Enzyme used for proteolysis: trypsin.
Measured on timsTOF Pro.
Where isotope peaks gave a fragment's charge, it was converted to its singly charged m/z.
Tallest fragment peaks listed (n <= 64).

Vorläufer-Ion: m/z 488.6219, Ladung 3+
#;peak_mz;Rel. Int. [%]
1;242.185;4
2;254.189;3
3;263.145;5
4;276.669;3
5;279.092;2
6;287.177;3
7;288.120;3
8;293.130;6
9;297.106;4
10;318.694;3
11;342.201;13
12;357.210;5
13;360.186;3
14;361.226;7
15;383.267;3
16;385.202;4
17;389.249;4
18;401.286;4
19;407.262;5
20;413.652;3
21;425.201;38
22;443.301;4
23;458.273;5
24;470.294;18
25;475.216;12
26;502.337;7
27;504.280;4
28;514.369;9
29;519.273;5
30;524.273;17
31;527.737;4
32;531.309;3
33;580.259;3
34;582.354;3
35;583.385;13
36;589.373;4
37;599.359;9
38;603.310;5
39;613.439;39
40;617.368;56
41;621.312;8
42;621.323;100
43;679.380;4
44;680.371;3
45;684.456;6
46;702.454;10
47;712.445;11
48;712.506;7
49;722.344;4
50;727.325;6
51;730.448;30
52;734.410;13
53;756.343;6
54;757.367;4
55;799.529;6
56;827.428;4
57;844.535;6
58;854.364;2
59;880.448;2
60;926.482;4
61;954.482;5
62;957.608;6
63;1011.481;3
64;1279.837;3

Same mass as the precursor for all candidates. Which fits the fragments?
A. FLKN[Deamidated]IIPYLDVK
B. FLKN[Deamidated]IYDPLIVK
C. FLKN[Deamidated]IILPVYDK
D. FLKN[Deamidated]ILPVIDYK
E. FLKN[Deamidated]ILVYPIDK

FLKN[Deamidated]IILPVYDK (C). b and y ion matches: 5 for A, 3 for B, 8 for C, 6 for D and 5 for E.

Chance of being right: 0.98
Assignments:
y3	425.20
y4	524.27
y5	621.32
y6	734.41
b3	389.25
b4	504.28
b5	617.37
b6	730.45
y5-18	603.31
b5-18	599.36
b6-18	712.45
b6-17^2	357.21
a5	589.37
a6	702.45
internal-LK	242.19
internal-N[Deamidated]II	342.20
internal-LKN[Deamidated]I	470.29
internal-PVYD	475.22